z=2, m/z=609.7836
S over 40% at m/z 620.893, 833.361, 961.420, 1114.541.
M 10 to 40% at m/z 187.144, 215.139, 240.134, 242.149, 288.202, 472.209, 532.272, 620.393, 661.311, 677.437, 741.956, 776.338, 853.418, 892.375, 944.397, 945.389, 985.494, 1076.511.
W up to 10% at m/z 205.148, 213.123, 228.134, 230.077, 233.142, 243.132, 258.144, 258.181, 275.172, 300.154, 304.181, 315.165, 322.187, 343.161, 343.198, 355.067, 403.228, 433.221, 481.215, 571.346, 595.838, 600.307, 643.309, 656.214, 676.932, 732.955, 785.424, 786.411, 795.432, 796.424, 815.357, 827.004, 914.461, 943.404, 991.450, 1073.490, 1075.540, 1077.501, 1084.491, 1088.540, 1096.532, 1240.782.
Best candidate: [Carbamyl]-TIQGDEEDLR (near certain)
Modified residues: carbamylation on the N-terminus
Formula: C48H79N15O22
Calculated monoisotopic mass: 1217.5524 Da
Precursor mass error: +0.2 ppm
Cleavages seen: 7 of 9
Protein match: Alpha-soluble NSF attachment protein (NAPA, P54920)
Location: 286-295
Protein's organism: Homo sapiens
Measured neutral mass: 1217.553 Da
Fragment assignments:
b2-H2O	240.134
int. IQ	242.149
b2	258.144
y2	288.202
y3	403.228
y8-H2O++	472.209
y8++	481.215
y4	532.272
y5-H2O	643.309
y5	661.311
y6	776.338
y7-H2O	815.357
y7	833.361
y8-H2O	943.404
y8-NH3	944.397
y8	961.420

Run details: Organism: Homo sapiens. Sample conditions: strain: BT-474; material: cultured breast cancer cells; extract: full proteome, hydrophilic strong anion exchange fractionation; fraction: 18. enzyme=trypsin. Fragment ions were generated by HCD.